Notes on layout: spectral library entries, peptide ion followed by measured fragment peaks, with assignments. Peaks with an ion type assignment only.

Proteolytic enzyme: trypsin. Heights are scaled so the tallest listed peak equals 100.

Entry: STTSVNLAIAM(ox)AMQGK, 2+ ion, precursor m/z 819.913
129.102	35	y1-H2O
130.086	8	y1-NH3
147.113	12	y1
171.076	16	b2-H2O
187.107	7	y2-NH3
189.086	12	b2
204.134	32	y2
228.134	14	int(NL)
272.123	29	b3-H2O
315.165	15	y3-NH3
332.192	36	y3
359.155	35	b4-H2O
458.224	11	b5-H2O
463.232	26	y4
534.270	10	y5
681.301	26	y6
703.359	10	b7
752.340	81	y7
801.423	35	y8-CH4SO
865.424	78	y8
872.459	47	y9-CH4SO
936.462	100	y9
985.544	15	y10-CH4SO
1049.548	31	y10
1099.594	59	y11-CH4SO
1163.586	68	y11
1262.659	13	y12
Match probability: 99%

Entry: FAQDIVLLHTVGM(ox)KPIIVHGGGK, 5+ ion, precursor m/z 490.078
101.071	7	immonium Q
110.071	19	immonium H
120.081	100	immonium F
129.102	34	y1-H2O
130.086	7	y1-NH3
147.113	15	y1
173.128	6	int(TV-CO)
183.149	10	int(PI-CO)
185.164	12	int(IV-CO)
191.117	28	a2
200.103	5	int(AQ)
201.123	25	int(TV)
211.144	5	int(PI)
213.159	7	int(IV)
219.112	9	b2
229.118	10	int(DI)
244.092	5	int(QD)
251.150	5	int(LH)
318.177	10	y4
328.186	5	int(DIV)
439.266	13	y9 2+
455.234	13	y5
516.285	6	y15 3+
516.621	7	y15 3+ M+1
554.306	11	y6
591.677	5	y17 3+
654.875	4	y13 2+
667.388	15	y7
705.398	9	y14 2+
773.929	6	y15 2+
780.470	4	y8
830.470	4	y16 2+
877.525	19	y9
Match probability: 99%